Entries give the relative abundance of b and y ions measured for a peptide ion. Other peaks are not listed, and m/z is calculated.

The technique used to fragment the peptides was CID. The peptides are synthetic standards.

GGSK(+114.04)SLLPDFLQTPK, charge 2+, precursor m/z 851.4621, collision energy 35
345.21 20 y3
444.22 30 b4
473.27 20 y4
531.25 40 b5
586.36 40 y5
644.34 130 b6
729.88 20 b13^2+
733.42 70 y6
750.92 30 y12^2+
757.42 609 b7
778.41 10 b14^2+
794.44 70 y13^2+
822.95 40 y14^2+
945.50 999 y8
969.50 30 b9
1058.59 280 y9
1116.57 30 b10
1171.67 110 y10
1229.65 20 b11
1258.70 120 y11
1357.71 30 b12
1458.76 50 b13

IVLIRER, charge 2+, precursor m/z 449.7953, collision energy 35
175.12 544 y1
213.16 455 b2
287.18 76 y4^2+
298.22 13 b5^2+
304.16 202 y2
326.24 177 b3
343.72 696 y5^2+
362.74 38 b6^2+
393.25 999 y6^2+
439.33 51 b4
460.26 114 y3
573.35 228 y4
595.43 139 b5
686.43 632 y5
724.47 923 b6
785.50 76 y6

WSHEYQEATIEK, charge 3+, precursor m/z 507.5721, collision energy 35
245.65 21 y4^2+
276.16 85 y2
281.17 21 y5^2+
345.69 21 y6^2+
352.15 106 b5^2+
389.24 170 y3
409.72 85 y7^2+
411.18 42 b3
416.17 213 b6^2+
480.70 255 b7^2+
490.29 999 y4
491.25 234 y8^2+
516.21 85 b8^2+
540.22 64 b4
561.32 786 y5
566.74 64 b9^2+
624.30 64 y10^2+
667.81 340 y11^2+
687.80 213 b11^2+
690.37 872 y6
703.28 191 b5
818.43 85 y7
831.34 85 b6
960.38 21 b7

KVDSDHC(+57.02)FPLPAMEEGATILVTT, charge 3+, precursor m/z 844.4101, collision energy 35
495.21 21 b8^2+
600.28 149 b10^2+
648.81 21 b11^2+
684.32 43 b12^2+
749.84 64 b13^2+
775.46 11 y8
814.37 53 b14^2+
878.89 53 b15^2+
907.40 21 b16^2+
942.92 53 b17^2+
989.41 21 b8
993.44 53 b18^2+
1033.54 11 y10
1049.98 202 b19^2+
1051.50 85 y19^2+
1106.52 383 b20^2+
1156.06 999 b21^2+
1199.55 32 b10
1206.58 128 b22^2+
1332.67 32 y13

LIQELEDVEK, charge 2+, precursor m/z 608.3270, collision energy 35
227.18 160 b2
276.16 50 y2
355.23 140 b3
366.69 30 y6^2+
375.22 60 y3
484.28 130 b4
490.25 250 y4
495.24 999 y8^2+
551.78 60 y9^2+
597.36 120 b5
619.29 340 y5
726.40 90 b6
732.38 250 y6
841.43 40 b7
861.42 460 y7
940.50 60 b8
989.48 759 y8
1069.54 70 b9
1102.56 10 y9

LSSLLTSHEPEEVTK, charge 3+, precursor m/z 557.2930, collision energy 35
201.12 60 b2
401.24 20 b4
476.27 20 y4
484.74 709 y8^2+
514.32 30 b5
528.25 60 y9^2+
578.78 230 y10^2+
635.32 310 y11^2+
691.86 50 y12^2+
702.37 40 y6
735.38 999 y13^2+
762.38 10 b14^2+
778.89 330 y14^2+

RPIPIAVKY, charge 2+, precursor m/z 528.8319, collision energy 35
182.08 20 y1
254.16 20 b2
310.18 180 y2
324.71 40 b6^2+
367.25 60 b3
374.25 20 b7^2+
409.24 50 y3
438.29 30 b8^2+
480.28 20 y4
577.38 60 b5
648.42 260 b6
690.42 30 y6
747.49 999 b7
875.58 80 b8
900.56 20 y8

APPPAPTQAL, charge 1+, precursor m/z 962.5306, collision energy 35
363.20 30 b4
434.24 40 b5
529.30 100 y5
600.34 20 y6
632.34 20 b7
697.39 40 y7
760.40 50 b8
794.44 999 y8
831.44 110 b9
891.49 130 y9

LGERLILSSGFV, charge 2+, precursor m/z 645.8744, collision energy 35
265.15 100 y2
322.18 40 y3
409.21 80 y4
456.26 40 b4
485.29 20 b9^2+
496.24 360 y5
513.80 190 b10^2+
560.82 40 y10^2+
569.34 260 b5
587.33 999 b11^2+
589.33 40 y11^2+
609.32 350 y6
682.42 490 b6
722.41 40 y7
795.51 839 b7
835.49 20 y8
882.54 310 b8
969.57 230 b9
991.59 10 y9
1026.59 390 b10
1173.66 60 b11

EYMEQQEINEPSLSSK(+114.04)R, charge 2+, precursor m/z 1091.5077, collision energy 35
417.26 20 y2
424.15 10 b3
504.29 60 y3
553.20 10 b4
591.32 160 y4
681.25 20 b5
704.40 40 y5
791.44 80 y6
809.31 30 b6
815.41 20 y13^2+
879.93 20 y14^2+
888.49 999 y7
938.36 60 b7
945.45 30 y15^2+
1017.53 220 y8
1026.99 20 y16^2+
1051.44 80 b8
1131.58 460 y9
1165.48 30 b9
1244.66 200 y10
1294.53 150 b10
1373.70 140 y11
1501.76 70 y12
1591.69 20 b13
1629.82 20 y13
1678.73 10 b14